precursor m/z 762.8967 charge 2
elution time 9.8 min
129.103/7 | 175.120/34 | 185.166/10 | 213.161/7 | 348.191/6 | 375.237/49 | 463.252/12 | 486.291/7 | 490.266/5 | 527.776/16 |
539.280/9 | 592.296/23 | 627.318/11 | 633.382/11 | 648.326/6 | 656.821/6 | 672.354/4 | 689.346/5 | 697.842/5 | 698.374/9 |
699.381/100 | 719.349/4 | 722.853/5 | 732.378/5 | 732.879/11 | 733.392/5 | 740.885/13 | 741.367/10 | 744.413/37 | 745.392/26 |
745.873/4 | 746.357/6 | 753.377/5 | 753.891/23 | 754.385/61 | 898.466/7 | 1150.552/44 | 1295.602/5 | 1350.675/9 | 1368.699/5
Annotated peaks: 175.120 = y(1), 185.166 = a(2), 213.161 = b(2), 375.237 = y(3), 463.252 = y(8)++, 490.266 = y(4), 527.776 = y(9)++, 592.296 = y(10)++, 627.318 = y(5), 656.821 = y(11)++, 697.842 = y(12)-NH3++, 753.891 = precursor-H2O++, 754.385 = precursor-NH3++, 898.466 = b(8), 1150.552 = b(10), 1295.602 = y(11)-NH3, 1350.675 = b(12)
What it could be:
1) IVEEEAARHDVTR	99%
Calculated mass: 1523.7692 Da
Precursor mass error: +6.3 ppm
Share of listed intensity explained: 52%
Bond coverage: 8 of 12
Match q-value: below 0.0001
Protein: Hydrogenase maturation factor HypA 2 (hypA2, Q729Q7)
Organism: Nitratidesulfovibrio vulgaris
Residues the ladder does not order: I1-V2, A6-R8, V11-T12

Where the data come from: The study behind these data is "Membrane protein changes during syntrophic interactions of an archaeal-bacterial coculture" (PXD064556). Organisms in this study: Nitratidesulfovibrio vulgaris str. Hildenborough and Methanococcus maripaludis S2. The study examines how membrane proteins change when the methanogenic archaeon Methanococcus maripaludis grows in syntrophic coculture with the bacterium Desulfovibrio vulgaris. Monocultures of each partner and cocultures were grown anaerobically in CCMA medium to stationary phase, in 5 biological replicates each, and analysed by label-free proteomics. Sample conditions: material: whole cells; medium: CCMA medium, anaerobic, 37 °C; time: stationary phase. Digested with trypsin. Fragmentation by HCD; spectra measured on Orbitrap Exploris 480.